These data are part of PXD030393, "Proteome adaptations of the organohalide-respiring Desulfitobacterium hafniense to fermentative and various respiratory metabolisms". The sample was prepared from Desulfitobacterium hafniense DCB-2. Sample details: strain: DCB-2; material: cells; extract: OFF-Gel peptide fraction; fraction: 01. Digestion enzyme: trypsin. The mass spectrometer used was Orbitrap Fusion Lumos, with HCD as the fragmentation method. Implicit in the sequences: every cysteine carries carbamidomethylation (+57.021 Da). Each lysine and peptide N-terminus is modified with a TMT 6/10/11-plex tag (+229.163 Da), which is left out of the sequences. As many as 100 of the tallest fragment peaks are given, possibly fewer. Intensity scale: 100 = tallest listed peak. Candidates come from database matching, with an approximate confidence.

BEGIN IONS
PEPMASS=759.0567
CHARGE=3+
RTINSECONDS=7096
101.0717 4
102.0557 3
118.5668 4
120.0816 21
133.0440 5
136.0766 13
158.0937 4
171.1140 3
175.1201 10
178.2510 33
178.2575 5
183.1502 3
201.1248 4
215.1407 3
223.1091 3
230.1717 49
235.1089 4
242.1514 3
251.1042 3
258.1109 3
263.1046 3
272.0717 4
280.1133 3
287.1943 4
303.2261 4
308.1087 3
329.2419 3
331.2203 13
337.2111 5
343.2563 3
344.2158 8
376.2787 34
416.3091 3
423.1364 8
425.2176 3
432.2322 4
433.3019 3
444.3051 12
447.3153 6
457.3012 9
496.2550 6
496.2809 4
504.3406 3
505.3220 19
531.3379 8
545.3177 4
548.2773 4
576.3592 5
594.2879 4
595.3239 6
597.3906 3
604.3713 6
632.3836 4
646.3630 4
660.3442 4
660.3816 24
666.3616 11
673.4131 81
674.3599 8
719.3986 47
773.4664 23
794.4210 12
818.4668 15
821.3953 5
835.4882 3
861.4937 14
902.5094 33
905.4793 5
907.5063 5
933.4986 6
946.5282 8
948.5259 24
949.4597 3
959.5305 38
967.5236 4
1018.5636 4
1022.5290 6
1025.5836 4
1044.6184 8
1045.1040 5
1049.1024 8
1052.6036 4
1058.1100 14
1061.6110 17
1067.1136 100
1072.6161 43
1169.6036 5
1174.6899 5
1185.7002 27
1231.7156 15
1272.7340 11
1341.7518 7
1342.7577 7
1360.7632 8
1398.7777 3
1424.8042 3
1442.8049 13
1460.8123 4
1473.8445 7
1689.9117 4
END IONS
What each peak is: y1 = 175.1201 | y3 = 425.2176 | y4 = 496.2550 | y5 = 595.3239 | y6 = 666.3616 | y7 = 794.4210 | y8 = 907.5063 | y9 = 1022.5290 | y10 = 1169.6036 | b1 = 344.2158 | b2 = 457.3012 | b3 = 604.3713 | b4 = 719.3986 | b5 = 818.4668 | b6 = 946.5282 | y1-NH3 = 158.0937 | immonium Q = 101.0717 | immonium F = 120.0816 | immonium C(cam) = 133.0440 | immonium Y = 136.0766 | intact tag = 230.1717
ID: NLFDVQCFDLQAVASYR - 0.99
Mass error: +7.8 ppm | Intensity explained: 23% | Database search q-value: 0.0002 | Protein: Citrate lyase alpha chain (Dhaf_4206, B8FTX1) | Taxon: Desulfitobacterium hafniense | Order taken from the database: S15-Y16